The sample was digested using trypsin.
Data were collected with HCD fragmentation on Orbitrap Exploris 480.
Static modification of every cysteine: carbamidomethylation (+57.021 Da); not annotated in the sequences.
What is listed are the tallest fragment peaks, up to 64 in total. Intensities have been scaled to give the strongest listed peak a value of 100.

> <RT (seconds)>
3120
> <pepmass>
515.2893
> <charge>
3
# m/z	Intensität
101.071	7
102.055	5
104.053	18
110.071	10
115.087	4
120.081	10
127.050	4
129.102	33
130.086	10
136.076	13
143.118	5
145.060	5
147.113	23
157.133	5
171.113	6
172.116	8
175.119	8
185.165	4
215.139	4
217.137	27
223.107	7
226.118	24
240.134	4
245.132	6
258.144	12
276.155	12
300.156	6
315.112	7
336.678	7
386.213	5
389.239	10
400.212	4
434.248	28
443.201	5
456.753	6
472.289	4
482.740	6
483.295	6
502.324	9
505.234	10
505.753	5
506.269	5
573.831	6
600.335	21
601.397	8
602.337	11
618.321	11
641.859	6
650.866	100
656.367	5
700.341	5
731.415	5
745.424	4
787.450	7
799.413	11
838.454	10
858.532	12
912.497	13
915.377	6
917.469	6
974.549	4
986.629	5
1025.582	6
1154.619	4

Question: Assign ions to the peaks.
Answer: y(1) at 147.113, y(2) at 276.155, y(3) at 389.239, y(4) at 502.324, y(5) at 601.397, y(8) at 858.532, y(9) at 986.629, y(10)²⁺ at 573.831, y(11)²⁺ at 602.337, y(12)²⁺ at 650.866, y(12)³⁺ at 434.248, b(2) at 145.060, y(1)-H2O at 129.102, y(1)-NH3 at 130.086, y(2)-H2O at 258.144, y(12)-H2O²⁺ at 641.859, b(2)-H2O at 127.050, b(3)-H2O at 226.118, int PGC at 315.112, E immonium at 102.055

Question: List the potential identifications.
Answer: GSVPGCKGSIVIIEK (confidence 99%)